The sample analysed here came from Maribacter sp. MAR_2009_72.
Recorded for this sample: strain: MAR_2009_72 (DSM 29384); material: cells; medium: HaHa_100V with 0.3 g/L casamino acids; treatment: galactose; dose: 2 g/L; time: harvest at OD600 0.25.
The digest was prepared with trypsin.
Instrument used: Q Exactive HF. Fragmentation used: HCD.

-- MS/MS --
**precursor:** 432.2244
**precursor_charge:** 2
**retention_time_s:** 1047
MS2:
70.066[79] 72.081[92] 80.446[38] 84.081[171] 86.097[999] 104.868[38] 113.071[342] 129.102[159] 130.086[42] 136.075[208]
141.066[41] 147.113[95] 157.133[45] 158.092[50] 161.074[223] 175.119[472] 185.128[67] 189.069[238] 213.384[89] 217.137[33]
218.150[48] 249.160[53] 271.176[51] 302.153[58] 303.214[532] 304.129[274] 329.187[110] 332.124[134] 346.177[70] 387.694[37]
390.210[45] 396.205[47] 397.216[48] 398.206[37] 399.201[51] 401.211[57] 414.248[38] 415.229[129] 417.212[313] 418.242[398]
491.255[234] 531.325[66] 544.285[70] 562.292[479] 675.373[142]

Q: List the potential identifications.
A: GMIATQSR
P(correct): 0.99

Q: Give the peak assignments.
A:
* 86.097 = L/I immonium
* 562.292 = y5+
* 175.119 = y1+
* 189.069 = b2+
* 491.255 = y4+
* 161.074 = a2+
* 675.373 = y6+
* 329.187 = y6-H2O++
* 544.285 = y5-H2O+
* 185.128 = int IA
* 302.153 = b3+
* 158.092 = y1-NH3+
* 390.210 = y3+
* 157.133 = int IA-CO

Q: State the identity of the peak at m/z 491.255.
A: The identity of the m/z 491.255 peak is y4+: the last 4 residues (TQSR), charge 1+.

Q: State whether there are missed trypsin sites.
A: Zero.